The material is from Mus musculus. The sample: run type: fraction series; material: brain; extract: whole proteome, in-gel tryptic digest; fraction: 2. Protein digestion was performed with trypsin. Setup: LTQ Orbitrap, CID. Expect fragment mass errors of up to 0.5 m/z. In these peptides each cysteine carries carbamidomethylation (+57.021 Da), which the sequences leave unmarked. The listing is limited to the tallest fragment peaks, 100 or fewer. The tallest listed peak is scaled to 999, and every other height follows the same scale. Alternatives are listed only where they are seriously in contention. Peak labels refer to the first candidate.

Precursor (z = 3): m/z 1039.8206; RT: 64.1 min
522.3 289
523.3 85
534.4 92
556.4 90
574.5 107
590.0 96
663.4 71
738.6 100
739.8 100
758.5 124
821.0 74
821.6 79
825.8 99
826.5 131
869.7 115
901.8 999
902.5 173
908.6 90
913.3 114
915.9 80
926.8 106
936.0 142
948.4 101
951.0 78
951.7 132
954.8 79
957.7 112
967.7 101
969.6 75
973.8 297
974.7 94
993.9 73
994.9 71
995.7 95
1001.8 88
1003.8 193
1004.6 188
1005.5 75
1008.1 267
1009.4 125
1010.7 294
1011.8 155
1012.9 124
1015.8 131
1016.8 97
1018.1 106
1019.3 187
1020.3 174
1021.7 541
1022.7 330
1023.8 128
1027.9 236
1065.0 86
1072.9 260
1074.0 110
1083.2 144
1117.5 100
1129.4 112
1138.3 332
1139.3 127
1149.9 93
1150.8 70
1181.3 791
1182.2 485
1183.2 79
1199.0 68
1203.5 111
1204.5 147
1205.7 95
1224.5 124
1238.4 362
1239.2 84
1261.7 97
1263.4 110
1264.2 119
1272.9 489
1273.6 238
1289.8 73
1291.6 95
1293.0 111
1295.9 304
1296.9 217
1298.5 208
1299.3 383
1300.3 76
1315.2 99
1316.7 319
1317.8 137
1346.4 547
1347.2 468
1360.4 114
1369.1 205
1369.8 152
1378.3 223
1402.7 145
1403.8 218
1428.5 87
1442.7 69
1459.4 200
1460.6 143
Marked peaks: 901.8 y15^2, 1181.3 y20^2, 1346.4 y23^2, 1238.4 y21^2, 1138.3 y19^2, 1316.7 b12, 1295.9 y22^2, 522.3 y4, 1008.1 y17^2, 1298.5 b23^2 or b12-H2O, 1459.4 y25^2, 1019.3 b18^2, 1402.7 y24^2, 1317.8 b12 13C, 523.3 y4 13C, 951.0 y16^2, 1289.8 b23-H2O^2, 1442.7 y12
Possible peptides:
  SLLLTDISMENVPM[Oxidation]DTYPIHHGDPSYR - probable
Precursor error: -5.9 ppm | Explained intensity: 31% | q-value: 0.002 | Source protein: Neurofibromin (Nf1, Q04690) | Species: Mus musculus